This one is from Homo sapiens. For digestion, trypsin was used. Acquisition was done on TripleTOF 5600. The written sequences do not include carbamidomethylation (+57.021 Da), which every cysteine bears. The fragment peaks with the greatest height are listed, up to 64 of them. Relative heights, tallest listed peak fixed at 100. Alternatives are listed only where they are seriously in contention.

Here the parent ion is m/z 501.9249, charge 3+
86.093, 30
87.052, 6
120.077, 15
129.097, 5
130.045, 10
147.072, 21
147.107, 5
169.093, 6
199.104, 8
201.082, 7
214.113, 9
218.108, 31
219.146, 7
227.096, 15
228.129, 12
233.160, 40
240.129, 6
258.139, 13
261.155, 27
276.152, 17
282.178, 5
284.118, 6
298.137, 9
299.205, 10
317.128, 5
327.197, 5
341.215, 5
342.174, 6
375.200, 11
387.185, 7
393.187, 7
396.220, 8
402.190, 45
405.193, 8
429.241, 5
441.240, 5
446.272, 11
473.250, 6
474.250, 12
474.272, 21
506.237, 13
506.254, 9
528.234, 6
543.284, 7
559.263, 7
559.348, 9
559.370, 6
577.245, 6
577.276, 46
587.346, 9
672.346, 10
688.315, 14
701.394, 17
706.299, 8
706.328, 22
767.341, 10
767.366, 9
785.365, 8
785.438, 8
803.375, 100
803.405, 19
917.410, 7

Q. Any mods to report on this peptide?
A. No.

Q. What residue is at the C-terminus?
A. Lysine [K].

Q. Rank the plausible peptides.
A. IFVGGLNPEATEEK (0.99)

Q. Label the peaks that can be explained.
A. 803.375 [y7] | 577.276 [y5] | 402.190 [y7^2] | 233.160 [a2] | 86.093 [imm L/I] | 261.155 [b2] | 706.328 [y6] | 474.272 [b5] | 701.394 [b7] | 276.152 [y2] | 120.077 [imm F] | 688.315 [y6-H2O] | 506.237 [y4] | 258.139 [y2-H2O] | 446.272 [a5] | 587.346 [b6] | 298.137 [PEA internal] | 785.365 [y7-H2O] | 405.193 [y3] | 393.187 [y7-H2O^2] | 917.410 [y8] | 559.263 [y5-H2O] | 387.185 [y3-H2O] | 342.174 [GGLN internal] | 327.197 [VGGL internal]

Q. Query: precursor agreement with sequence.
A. Theory gives m/z 501.9278; the error is then -5.8 ppm.

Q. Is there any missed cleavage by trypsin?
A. Zero missed sites.